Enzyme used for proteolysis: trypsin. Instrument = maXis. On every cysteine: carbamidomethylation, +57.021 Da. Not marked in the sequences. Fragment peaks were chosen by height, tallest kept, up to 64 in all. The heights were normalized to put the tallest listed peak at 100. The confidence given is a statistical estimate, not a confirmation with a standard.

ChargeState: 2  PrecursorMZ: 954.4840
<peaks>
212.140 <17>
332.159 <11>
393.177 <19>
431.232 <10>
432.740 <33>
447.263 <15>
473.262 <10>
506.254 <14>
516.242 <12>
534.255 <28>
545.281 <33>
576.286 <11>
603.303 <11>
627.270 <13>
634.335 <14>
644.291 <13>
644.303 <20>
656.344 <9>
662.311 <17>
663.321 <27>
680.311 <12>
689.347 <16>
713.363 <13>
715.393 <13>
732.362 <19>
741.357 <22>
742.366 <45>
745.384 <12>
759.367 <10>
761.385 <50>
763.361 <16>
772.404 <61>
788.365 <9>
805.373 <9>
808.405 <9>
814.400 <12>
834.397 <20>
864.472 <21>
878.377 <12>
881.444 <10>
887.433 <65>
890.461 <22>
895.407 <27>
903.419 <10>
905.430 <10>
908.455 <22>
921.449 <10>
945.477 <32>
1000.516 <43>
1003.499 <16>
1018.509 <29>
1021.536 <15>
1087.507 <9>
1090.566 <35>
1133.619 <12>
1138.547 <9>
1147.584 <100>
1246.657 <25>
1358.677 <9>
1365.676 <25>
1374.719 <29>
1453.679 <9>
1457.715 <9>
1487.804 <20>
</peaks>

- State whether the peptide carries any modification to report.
  Negative.

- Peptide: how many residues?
  Residue count: 17.

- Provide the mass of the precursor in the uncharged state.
  The expression (m/z − 1.00728) × 2 evaluates to 1906.953 Da.

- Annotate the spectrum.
  431.232 = y3, 545.281 = y4, 715.393 = y6, 772.404 = y7, 887.433 = y8, 1000.516 = y9, 1147.584 = y10, 1246.657 = y11, 1374.719 = y12, 1487.804 = y13, 534.255 = b5, 662.311 = b6, 761.385 = b7, 908.455 = b8, 1021.536 = b9, 516.242 = b5-H2O, 644.303 = b6-H2O, 945.477 = p-H2O^2

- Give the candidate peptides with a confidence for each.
  * SEGFLQVFLDGGLNQQR (99%)
Another precursor seems to contribute: ATVFATDAILAALM[Oxidation]CAPR, 2+, precursor 954.49. Ions: 763.361 = y6, 834.397 = y7, 890.461 = b9, 905.430 = y8